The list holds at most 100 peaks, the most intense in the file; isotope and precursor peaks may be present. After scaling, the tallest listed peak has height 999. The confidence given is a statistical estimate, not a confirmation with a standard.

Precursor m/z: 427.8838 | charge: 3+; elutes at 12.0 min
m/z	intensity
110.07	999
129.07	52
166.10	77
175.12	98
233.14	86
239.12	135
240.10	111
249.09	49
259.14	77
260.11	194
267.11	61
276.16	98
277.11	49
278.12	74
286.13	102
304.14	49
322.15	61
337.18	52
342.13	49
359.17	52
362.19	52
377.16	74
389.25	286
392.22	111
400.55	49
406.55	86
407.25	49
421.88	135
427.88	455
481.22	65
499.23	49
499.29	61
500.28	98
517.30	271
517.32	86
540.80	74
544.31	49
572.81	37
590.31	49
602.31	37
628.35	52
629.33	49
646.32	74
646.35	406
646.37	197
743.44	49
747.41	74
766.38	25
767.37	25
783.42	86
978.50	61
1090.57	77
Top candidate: HTM[Oxidation]IHEQITR (confident, 99%)
Mods: oxidation on M3
Matched intensity: 63%
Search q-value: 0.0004
Protein: Citrate synthase (gltA, P0ABH7)
Protein positions: 111-120
Organism: Escherichia coli
Order not shown by the fragments: H1-T2, M3-I4
Matched peaks:
110.07: imm H
175.12: y1
239.12: b2
259.14: y2-NH3
267.11: int HE
276.16: y2
389.25: y3
392.22: y6^2+
406.55: prec-CH4SO^3+
421.88: prec-H2O^3+
427.88: prec^3+
481.22: b4-H2O
499.23: b4
499.29: y4-H2O
500.28: y4-NH3
517.30: y4
628.35: y5-H2O
629.33: y5-NH3
646.35: y5
766.38: y6-NH3
783.42: y6

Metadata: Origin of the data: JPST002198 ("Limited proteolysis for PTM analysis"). The digest was prepared with trypsin. The mass spectrometer used for acquisition was TripleTOF 5600.